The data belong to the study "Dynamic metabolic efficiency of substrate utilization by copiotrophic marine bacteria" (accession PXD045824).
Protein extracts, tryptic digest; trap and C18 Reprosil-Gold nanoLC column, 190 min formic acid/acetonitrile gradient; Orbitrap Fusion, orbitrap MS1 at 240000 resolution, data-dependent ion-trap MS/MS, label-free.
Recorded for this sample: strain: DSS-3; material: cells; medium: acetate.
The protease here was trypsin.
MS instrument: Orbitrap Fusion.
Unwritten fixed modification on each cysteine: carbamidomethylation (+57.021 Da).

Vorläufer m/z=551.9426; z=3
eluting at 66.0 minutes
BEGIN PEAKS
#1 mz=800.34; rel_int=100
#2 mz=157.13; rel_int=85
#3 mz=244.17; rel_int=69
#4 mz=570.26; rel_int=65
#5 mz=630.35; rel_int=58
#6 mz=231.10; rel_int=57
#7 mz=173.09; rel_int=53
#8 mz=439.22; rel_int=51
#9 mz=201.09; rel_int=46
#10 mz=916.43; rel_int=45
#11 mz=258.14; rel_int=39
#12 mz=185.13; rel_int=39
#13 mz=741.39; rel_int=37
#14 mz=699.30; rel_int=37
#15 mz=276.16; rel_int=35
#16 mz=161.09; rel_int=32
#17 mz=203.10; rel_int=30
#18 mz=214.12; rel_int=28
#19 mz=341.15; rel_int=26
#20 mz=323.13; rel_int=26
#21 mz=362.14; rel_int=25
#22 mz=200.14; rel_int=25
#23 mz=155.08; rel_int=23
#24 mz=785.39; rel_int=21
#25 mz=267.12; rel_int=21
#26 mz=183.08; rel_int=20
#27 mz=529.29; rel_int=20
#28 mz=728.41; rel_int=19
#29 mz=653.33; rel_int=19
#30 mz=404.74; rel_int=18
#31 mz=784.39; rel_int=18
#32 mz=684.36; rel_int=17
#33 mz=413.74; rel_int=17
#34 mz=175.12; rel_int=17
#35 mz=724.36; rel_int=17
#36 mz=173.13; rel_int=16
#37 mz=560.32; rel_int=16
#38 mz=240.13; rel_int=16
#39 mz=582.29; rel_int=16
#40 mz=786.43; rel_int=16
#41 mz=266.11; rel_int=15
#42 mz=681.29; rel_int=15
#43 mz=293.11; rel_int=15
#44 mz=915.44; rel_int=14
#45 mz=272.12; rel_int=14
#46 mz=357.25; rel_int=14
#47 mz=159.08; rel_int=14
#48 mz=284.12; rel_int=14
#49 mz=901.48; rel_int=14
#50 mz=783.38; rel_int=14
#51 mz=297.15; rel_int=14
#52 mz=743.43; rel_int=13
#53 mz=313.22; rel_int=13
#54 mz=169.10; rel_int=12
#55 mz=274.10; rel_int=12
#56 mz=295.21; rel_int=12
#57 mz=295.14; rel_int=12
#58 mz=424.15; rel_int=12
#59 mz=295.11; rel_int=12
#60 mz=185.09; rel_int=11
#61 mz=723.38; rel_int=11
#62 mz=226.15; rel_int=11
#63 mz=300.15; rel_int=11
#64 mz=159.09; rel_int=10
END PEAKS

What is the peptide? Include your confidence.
{"AKLAQGDGITEMYEK": 0.99}

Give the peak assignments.
276.16 (y2) | 439.22 (y3) | 570.26 (y4) | 699.30 (y5) | 200.14 (b2) | 313.22 (b3) | 741.39 (b8) | 258.14 (y2-H2O) | 681.29 (y5-H2O) | 341.15 (y5-H2O(2+)) | 783.38 (y14-NH3(2+)) | 295.21 (b3-H2O) | 723.38 (b8-H2O) | 724.36 (b8-NH3) | 362.14 (internal-TEM) | 424.15 (internal-EMY)

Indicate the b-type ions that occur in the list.
b2, b3 and b8.